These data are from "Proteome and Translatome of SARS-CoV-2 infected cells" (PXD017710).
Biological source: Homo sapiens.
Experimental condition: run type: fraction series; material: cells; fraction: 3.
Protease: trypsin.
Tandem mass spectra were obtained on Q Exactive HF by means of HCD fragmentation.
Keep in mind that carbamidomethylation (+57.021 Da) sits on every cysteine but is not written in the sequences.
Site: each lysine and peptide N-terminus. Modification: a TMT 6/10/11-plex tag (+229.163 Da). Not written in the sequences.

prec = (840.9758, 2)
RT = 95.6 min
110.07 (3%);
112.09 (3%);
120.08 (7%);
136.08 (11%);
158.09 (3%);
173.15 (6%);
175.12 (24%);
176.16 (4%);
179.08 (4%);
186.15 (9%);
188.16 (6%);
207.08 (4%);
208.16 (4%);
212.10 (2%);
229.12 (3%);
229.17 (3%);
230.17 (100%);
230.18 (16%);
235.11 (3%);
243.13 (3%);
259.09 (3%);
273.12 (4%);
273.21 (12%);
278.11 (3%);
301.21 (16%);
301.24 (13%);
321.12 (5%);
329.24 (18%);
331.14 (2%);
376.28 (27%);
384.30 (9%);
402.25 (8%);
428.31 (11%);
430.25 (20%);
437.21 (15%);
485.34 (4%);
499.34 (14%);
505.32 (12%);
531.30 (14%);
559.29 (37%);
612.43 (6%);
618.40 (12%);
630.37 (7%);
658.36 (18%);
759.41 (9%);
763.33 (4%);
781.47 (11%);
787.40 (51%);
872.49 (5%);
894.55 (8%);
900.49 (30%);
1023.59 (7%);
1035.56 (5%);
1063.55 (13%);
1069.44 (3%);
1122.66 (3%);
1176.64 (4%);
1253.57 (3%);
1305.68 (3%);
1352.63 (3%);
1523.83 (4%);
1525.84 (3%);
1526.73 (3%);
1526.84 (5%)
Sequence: AEEVELYLEK
How sure: 0.99
Elemental formula: C71[13C]8H127N13[15N]2O24; Calculated monoisotopic mass: 1679.9387 Da; Error: -1.0 ppm; Matched intensity: 66%; Taxon: Homo sapiens; Residues the ladder does not order: none
Assigned peaks:
110.07 (3%) <none>;
112.09 (3%) <none>;
120.08 (7%) <none>;
136.08 (11%) <imm Y>;
158.09 (3%) <none>;
173.15 (6%) <none>;
175.12 (24%) <none>;
176.16 (4%) <none>;
179.08 (4%) <none>;
186.15 (9%) <none>;
188.16 (6%) <none>;
207.08 (4%) <none>;
208.16 (4%) <none>;
212.10 (2%) <none>;
229.12 (3%) <int. EV>;
229.17 (3%) <none>;
230.17 (100%) <whole tag>;
230.18 (16%) <none>;
235.11 (3%) <none>;
243.13 (3%) <int. EL>;
259.09 (3%) <int. EE>;
273.12 (4%) <none>;
273.21 (12%) <a1>;
278.11 (3%) <none>;
301.21 (16%) <b1>;
301.24 (13%) <none>;
321.12 (5%) <none>;
329.24 (18%) <none>;
331.14 (2%) <none>;
376.28 (27%) <y1>;
384.30 (9%) <none>;
402.25 (8%) <a2>;
428.31 (11%) <none>;
430.25 (20%) <b2>;
437.21 (15%) <none>;
485.34 (4%) <none>;
499.34 (14%) <none>;
505.32 (12%) <y2>;
531.30 (14%) <a3>;
559.29 (37%) <b3>;
612.43 (6%) <none>;
618.40 (12%) <y3>;
630.37 (7%) <a4>;
658.36 (18%) <b4>;
759.41 (9%) <a5>;
763.33 (4%) <none>;
781.47 (11%) <y4>;
787.40 (51%) <b5>;
872.49 (5%) <a6>;
894.55 (8%) <y5>;
900.49 (30%) <b6>;
1023.59 (7%) <y6>;
1035.56 (5%) <a7>;
1063.55 (13%) <b7>;
1069.44 (3%) <none>;
1122.66 (3%) <y7>;
1176.64 (4%) <b8>;
1253.57 (3%) <none>;
1305.68 (3%) <b9>;
1352.63 (3%) <none>;
1523.83 (4%) <none>;
1525.84 (3%) <none>;
1526.73 (3%) <none>;
1526.84 (5%) <none>